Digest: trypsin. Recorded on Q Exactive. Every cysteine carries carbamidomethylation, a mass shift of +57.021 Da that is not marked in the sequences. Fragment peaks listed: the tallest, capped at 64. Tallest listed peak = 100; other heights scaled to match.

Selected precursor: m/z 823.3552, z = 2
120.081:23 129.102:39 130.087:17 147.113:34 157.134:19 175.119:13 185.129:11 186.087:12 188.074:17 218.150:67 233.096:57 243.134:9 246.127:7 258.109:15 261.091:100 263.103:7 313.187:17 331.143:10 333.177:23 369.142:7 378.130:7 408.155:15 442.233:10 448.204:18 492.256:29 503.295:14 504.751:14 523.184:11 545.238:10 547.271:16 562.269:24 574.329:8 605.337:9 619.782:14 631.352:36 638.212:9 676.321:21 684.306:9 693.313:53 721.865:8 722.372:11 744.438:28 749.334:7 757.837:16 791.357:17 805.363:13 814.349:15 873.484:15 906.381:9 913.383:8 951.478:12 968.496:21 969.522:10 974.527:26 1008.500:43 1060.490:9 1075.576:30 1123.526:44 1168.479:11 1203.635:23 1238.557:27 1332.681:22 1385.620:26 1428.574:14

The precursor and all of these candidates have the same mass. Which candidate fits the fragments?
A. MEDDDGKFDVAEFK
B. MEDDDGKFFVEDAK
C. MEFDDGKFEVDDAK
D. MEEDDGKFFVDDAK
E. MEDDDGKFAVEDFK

C

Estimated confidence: very high, 99%
Explained peaks:
| m/z | ion |
|---|---|
| 147.113 | y1 |
| 218.150 | y2 |
| 333.177 | y3 |
| 448.204 | y4 |
| 547.271 | y5 |
| 676.321 | y6 |
| 951.478 | y8 |
| 1008.500 | y9 |
| 504.751 | y9 2+ |
| 1123.526 | y10 |
| 562.269 | y10 2+ |
| 1238.557 | y11 |
| 619.782 | y11 2+ |
| 1385.620 | y12 |
| 693.313 | y12 2+ |
| 757.837 | y13 2+ |
| 261.091 | b2 |
| 408.155 | b3 |
| 523.184 | b4 |
| 638.212 | b5 |
| 1428.574 | b12 |
| 129.102 | y1-H2O |
| 130.087 | y1-NH3 |
| 684.306 | y12-H2O 2+ |
| 233.096 | a2 |
| 814.349 | p-H2O 2+ |
| 263.103 | int(FD) |
| 378.130 | int(FDD) |
| 120.081 | immonium F |